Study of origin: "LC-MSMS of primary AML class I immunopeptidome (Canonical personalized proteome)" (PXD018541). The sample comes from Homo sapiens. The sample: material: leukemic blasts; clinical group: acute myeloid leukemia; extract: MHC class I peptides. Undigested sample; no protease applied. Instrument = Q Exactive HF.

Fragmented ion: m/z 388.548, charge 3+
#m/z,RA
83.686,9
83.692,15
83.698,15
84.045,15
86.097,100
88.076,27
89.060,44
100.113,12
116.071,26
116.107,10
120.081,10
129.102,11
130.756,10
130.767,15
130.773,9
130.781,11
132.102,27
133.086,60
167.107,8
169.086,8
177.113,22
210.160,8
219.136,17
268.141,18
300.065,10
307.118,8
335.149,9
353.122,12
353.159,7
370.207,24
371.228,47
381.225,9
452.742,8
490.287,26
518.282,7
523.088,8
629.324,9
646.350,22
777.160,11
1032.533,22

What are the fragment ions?
84.05,a1
86.10,imm L/I
132.10,y1
268.14,b2
381.23,b3
452.74,b7^2+
490.29,a4
518.28,b4
629.32,y5-NH3
646.35,y5
1032.53,b8

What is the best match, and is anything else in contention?
[Gln->pyro-Glu]-QRIHTREQL
Estimated probability: 98%